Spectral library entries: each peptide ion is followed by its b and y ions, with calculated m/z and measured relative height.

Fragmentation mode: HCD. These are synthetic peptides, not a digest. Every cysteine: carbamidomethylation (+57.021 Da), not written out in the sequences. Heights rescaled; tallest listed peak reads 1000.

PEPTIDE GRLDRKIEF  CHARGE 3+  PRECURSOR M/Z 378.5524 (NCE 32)
166.0863 <930> y1
214.1299 <90> b2
299.6746 <460> b5²⁺
327.2139 <20> b3
346.7081 <30> y5²⁺
363.7221 <1000> b6²⁺
420.2641 <230> b7²⁺
442.2408 <330> b4
460.7636 <40> y7²⁺
484.7854 <750> b8²⁺
598.3420 <110> b5

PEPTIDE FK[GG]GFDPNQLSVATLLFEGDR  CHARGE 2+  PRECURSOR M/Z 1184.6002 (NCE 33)
175.1190 <210> y1
347.1674 <190> y3
390.2136 <310> b2
447.2350 <150> b3
476.2100 <240> y4
594.3035 <100> b4
623.2784 <330> y5
709.3304 <510> b5
736.3624 <320> y6
830.4387 <50> y15²⁺
849.4465 <150> y7
950.4942 <360> y8
1021.5313 <660> y9
1048.4846 <120> b8
1120.5997 <240> y10
1161.5687 <80> b9
1207.6317 <650> y11
1320.7158 <400> y12
1448.7744 <120> y13
1659.8701 <1000> y15
1774.8970 <100> y16
1978.9869 <110> y18

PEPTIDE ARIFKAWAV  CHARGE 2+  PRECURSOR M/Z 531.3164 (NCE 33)
118.0863 <161> y1
189.1234 <306> y2
228.1455 <113> b2
308.7001 <32> b5²⁺
341.2296 <48> b3
344.2187 <177> b6²⁺
375.2027 <81> y3
437.2583 <468> b7²⁺
472.7769 <645> b8²⁺
488.2980 <290> b4
574.3348 <32> y5
616.3929 <629> b5
687.4301 <1000> b6
834.4872 <16> y7
873.5094 <290> b7
944.5465 <65> b8